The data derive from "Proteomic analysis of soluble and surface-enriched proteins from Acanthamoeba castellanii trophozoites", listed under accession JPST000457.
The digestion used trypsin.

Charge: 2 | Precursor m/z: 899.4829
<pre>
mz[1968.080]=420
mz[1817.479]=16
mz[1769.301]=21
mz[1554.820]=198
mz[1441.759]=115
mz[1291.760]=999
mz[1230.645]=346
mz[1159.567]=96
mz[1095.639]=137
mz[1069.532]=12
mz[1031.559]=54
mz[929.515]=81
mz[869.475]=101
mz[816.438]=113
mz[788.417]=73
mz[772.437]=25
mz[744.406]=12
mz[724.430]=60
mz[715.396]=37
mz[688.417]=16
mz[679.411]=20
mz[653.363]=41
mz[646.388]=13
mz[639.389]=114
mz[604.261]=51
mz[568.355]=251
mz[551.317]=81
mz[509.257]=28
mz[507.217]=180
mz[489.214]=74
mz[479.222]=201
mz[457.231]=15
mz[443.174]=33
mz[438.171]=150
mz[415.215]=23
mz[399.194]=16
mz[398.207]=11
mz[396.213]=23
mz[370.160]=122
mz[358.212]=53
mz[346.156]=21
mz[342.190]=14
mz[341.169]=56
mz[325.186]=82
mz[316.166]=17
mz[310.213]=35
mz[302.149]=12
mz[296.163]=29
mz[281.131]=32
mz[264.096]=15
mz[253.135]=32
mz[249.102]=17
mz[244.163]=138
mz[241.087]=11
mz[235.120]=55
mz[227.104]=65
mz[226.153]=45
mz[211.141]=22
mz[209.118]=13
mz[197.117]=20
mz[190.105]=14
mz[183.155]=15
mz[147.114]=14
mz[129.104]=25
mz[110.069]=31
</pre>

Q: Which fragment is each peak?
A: y1 +K at 147.114; y2 +P at 244.163; y3 +N at 358.212; y5 +PL at 568.355; y6 +A at 639.389; y8 +TE at 869.475; y10 +LL at 1095.639; b2 +PE at 227.104; b7 at 816.438; b8 +L at 929.515; b11 +TEA at 1230.645; b14 +PLN at 1554.820; y1-H2O at 129.104; y2-H2O at 226.153; y5-NH3 at 551.317; internal PLN at 325.186; internal TEAP at 399.194; internal LTEA at 415.215; immonium H at 110.069

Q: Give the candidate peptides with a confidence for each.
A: PEEHPILLTEAPLNPK
Confidence: 99%
Next best: n/a